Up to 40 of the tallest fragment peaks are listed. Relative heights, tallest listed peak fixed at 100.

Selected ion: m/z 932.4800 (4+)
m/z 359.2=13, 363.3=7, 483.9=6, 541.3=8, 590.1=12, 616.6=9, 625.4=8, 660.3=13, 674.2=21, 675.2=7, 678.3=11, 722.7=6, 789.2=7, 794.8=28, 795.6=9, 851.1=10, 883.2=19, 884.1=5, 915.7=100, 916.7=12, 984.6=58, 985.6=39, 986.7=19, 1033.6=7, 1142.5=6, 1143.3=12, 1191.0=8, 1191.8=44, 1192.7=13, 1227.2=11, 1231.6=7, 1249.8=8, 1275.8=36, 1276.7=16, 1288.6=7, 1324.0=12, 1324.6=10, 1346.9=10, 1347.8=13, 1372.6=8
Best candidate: TSTLTRPKVPPPAPPSKPKEAEEGPTGASESQDSPR
Est. probability: 0.90
Modified residues: none | Mass error: +1.3 ppm | Source protein: SH3 and PX domain-containing protein 2A (SH3PXD2A, Q5TCZ1) | Position in protein: 514-549 | Measured neutral mass: 3725.891 Da
Identified fragments:
m/z 359.2=13 y3, 363.3=7 unknown, 483.9=6 unknown, 541.3=8 b10^2, 590.1=12 b11^2, 616.6=9 y12^2, 625.4=8 unknown, 660.3=13 b6, 674.2=21 b13^2, 675.2=7 unknown, 678.3=11 unknown, 722.7=6 b14^2, 789.2=7 unknown, 794.8=28 unknown, 795.6=9 unknown, 851.1=10 unknown, 883.2=19 unknown, 884.1=5 unknown, 915.7=100 unknown, 916.7=12 unknown, 984.6=58 b9, 985.6=39 b9+i, 986.7=19 unknown, 1033.6=7 y10, 1142.5=6 y22^2, 1143.3=12 unknown, 1191.0=8 y23^2, 1191.8=44 unknown, 1192.7=13 unknown, 1227.2=11 unknown, 1231.6=7 y12, 1249.8=8 unknown, 1275.8=36 b12, 1276.7=16 b12+i, 1288.6=7 y13, 1324.0=12 y26^2, 1324.6=10 unknown, 1346.9=10 b13, 1347.8=13 b26^2, 1372.6=8 y27^2

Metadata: Species: Homo sapiens. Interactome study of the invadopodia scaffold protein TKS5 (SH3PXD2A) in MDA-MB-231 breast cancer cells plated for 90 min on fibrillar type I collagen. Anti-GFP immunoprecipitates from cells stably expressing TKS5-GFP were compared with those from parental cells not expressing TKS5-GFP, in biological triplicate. NP-40 lysis, pre-clearing, GFP-Trap nanobody pull-down, on-bead trypsin/LysC digestion, C18 StageTip desalting; nanoLC (50 cm C18, 100 min gradient) on Orbitrap Fusion, Orbitrap MS1 at 120,000, HCD MS2 in ion trap. The sample: strain: MDA-MB-231; material: cell lysate; treatment: plated on fibrillar type I collagen; time: 90 min on collagen; extract: anti-GFP immunoprecipitation (GFP-Trap), on-bead digest. The peptides result from digestion with trypsin. The instrument was Orbitrap Fusion, and the fragmentation method was HCD. Fragments were measured at unit resolution, so match them within 0.5 m/z.